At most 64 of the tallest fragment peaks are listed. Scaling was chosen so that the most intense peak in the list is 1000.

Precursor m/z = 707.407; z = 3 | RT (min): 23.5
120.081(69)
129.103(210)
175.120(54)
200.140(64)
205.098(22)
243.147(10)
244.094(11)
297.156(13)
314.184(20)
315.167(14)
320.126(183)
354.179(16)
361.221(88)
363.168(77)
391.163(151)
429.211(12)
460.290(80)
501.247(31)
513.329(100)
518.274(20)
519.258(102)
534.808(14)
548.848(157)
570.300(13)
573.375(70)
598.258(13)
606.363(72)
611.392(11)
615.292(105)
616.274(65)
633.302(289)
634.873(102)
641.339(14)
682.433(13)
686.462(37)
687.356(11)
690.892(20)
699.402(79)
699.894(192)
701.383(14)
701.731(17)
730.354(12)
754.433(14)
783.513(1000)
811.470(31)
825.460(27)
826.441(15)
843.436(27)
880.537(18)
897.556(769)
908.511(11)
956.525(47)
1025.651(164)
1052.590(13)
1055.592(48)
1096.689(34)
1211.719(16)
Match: RLVEIAEKEGAVAIAHGATGK (good)
Modified residues: none
Cleavages seen: 8 of 20
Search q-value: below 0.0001
Taxon: Acididesulfobacillus acetoxydans
Neutral mass: 2119.199 Da
Order not shown by the fragments: R1-I5, K8-E9, G10-V12, A13-I14, H16-A18, T19-K21
Fragment annotation:
129.103: y1-H2O
811.470: b7
825.460: y9
701.731: precursor-NH3+++
534.808: b9++
641.339: y7
682.433: b6
1052.590: y12
570.300: y6
908.511: b18++
611.392: b5

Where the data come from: Sample species: Acididesulfobacillus acetoxydans. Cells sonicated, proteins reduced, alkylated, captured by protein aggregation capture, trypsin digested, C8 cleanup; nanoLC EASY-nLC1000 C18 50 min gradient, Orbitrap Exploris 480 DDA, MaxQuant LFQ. Sample conditions: strain: DSM 29876; material: cells; medium: anoxic basal medium with glycerol and yeast extract; time: mid-exponential phase; treatment: sulfate as electron acceptor (20 mM sulfate). The protease here was trypsin. Run on Orbitrap Exploris 480, fragmented with HCD.